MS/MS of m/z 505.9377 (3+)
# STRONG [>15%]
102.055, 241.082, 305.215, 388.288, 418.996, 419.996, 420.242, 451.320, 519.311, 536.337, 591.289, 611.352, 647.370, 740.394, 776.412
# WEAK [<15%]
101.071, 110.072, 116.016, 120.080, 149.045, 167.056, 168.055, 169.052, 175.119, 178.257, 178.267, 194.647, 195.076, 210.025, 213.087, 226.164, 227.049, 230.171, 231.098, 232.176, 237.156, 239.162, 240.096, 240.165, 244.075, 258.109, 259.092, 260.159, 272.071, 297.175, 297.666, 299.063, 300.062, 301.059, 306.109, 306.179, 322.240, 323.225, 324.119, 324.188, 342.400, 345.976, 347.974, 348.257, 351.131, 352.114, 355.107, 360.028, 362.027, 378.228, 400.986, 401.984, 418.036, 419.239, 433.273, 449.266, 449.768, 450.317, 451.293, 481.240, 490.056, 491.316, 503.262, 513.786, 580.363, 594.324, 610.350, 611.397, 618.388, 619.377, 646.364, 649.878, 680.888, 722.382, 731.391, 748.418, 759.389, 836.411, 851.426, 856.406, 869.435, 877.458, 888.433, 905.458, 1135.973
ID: [+304.2071]-DVQEEC[+57.0215]K[+304.2071]
Chance of being right: 0.99
Modified residues: a TMTpro tag on the N-terminus, carbamidomethylation on C6 and a TMTpro tag on K7
Molecular formula: C51[13C]14H108N12[15N]4O22S
Intensity explained: 60%
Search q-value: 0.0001
Protein: Oxaloacetate tautomerase FAHD1, mitochondrial (Fahd1, Q8R0F8)
Residues: 104-110
Taxon: Mus musculus
Residues whose order the peaks leave open: none
Peak assignments:
| m/z | ion |
|---|---|
| 101.071 | imm(Q) |
| 102.055 | imm(E) |
| 226.164 | y1++ |
| 231.098 | internal EE-CO |
| 240.096 | internal QE-H2O |
| 241.082 | internal EE-H2O |
| 258.109 | internal QE |
| 259.092 | internal EE |
| 297.666 | y2-NH3++ |
| 305.215 | whole tag |
| 306.179 | y2++ |
| 420.242 | b1 |
| 451.320 | y1 |
| 491.316 | a2 |
| 519.311 | b2 |
| 594.324 | y2-NH3 |
| 611.352 | y2 |
| 619.377 | a3 |
| 647.370 | b3 |
| 722.382 | y3-H2O |
| 740.394 | y3 |
| 748.418 | a4 |
| 759.389 | b4-NH3 |
| 776.412 | b4 |
| 851.426 | y4-H2O |
| 869.435 | y4 |
| 877.458 | a5 |
| 888.433 | b5-NH3 |
| 905.458 | b5 |

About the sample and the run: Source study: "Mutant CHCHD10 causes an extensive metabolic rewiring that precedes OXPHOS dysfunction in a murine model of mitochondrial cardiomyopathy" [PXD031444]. The sample under study is from Mus musculus. Conditions of this sample: material: heart. enzyme=trypsin. MS2 spectra: HCD, acquired on Orbitrap Fusion Lumos.